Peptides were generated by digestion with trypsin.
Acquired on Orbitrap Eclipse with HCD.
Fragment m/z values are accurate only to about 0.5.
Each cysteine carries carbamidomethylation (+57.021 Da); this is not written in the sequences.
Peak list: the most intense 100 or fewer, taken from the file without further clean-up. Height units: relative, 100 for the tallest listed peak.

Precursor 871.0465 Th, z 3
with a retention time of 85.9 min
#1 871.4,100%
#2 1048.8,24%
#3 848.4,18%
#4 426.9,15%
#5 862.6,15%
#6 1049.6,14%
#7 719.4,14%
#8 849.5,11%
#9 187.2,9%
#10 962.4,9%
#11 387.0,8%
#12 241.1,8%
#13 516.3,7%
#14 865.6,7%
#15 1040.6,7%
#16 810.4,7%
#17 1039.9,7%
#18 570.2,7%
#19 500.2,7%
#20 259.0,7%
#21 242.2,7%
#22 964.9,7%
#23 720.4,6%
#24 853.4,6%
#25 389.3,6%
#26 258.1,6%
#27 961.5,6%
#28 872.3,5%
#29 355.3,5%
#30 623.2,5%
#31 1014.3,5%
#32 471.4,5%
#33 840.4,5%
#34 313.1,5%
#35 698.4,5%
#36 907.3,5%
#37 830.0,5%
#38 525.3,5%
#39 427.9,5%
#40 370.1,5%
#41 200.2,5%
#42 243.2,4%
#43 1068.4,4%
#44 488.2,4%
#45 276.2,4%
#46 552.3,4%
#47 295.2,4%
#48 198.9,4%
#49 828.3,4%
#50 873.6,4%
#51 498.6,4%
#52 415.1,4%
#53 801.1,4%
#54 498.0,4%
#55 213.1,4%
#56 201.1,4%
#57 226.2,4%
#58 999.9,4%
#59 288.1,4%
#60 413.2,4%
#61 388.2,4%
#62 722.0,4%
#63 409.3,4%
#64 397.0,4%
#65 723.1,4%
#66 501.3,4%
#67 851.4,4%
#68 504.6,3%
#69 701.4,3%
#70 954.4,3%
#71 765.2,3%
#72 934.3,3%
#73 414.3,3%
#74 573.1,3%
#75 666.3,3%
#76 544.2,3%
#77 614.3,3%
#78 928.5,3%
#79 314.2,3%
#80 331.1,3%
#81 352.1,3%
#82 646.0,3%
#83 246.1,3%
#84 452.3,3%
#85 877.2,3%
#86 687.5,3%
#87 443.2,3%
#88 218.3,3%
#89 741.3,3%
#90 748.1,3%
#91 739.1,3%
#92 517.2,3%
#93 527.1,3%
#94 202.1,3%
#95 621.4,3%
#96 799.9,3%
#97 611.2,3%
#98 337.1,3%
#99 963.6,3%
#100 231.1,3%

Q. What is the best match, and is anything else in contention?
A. EEEGAPGASWACGFSNLESQDLEK
Match probability: 99%

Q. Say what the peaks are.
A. 1048.8 -> y19++; 848.4 -> y7+; 719.4 -> y6+; 849.5 -> y7+ isotope; 241.1 -> b2-H2O+; 516.3 -> b5+; 810.4 -> b9-H2O+; 720.4 -> y6+ isotope; 389.3 -> y3+; 961.5 -> y8+; 276.2 -> y2+; 828.3 -> b9+; 999.9 -> y18++; 701.4 -> y6-H2O+; 741.3 -> b8+; 517.2 -> b5+ isotope; 231.1 -> a2+

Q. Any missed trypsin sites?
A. Missed sites: 0.

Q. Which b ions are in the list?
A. b5, b8 and b9.

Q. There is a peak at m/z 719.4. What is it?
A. Assignment for m/z 719.4: y6+, i.e. the last 6 residues (SQDLEK), charge 1+.

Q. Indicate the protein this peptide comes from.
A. Tubulin-specific chaperone C (Tbcc, Q8VCN9), residues 168 to 191.